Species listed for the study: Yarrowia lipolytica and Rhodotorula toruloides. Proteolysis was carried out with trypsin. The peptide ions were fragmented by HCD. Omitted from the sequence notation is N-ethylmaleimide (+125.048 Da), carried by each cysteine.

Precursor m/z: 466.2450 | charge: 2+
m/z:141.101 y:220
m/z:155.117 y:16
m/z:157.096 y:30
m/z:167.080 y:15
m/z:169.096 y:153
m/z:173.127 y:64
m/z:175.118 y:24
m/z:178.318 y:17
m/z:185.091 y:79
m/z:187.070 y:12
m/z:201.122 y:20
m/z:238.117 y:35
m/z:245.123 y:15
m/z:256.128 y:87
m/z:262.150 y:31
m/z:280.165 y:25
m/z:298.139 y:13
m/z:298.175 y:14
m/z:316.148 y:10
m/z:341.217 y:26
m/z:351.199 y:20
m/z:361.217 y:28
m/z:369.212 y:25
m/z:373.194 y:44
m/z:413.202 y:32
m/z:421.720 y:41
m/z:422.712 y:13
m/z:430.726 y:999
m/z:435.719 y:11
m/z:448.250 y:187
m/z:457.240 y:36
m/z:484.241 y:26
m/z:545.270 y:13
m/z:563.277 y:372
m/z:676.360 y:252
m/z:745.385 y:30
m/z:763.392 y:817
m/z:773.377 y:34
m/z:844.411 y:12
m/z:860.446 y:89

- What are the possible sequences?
  - APSLDSVSR | 99%

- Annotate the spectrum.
  a2 at 141.101; int(PS-CO) at 157.096; int(PS-H2O) at 167.080; b2 at 169.096; int(SL-CO) at 173.127; y1 at 175.118; int(PS) at 185.091; int(SL) at 201.122; b3-H2O at 238.117; y2-NH3 at 245.123; b3 at 256.128; y2 at 262.150; int(PSL-H2O) at 280.165; int(SLD-H2O) at 298.139; int(PSL) at 298.175; int(SLD) at 316.148; a4 at 341.217; b4-H2O at 351.199; y3 at 361.217; b4 at 369.212; y7-H2O^2 at 373.194; int(PSLD) at 413.202; y8-H2O^2 at 421.720; y8^2 at 430.726; y4 at 448.250; precursor-H2O^2 at 457.240; b5 at 484.241; y5-H2O at 545.270; y5 at 563.277; y6 at 676.360; y7-H2O at 745.385; y7 at 763.392; y8 at 860.446

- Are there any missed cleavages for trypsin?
  No missed cleavages.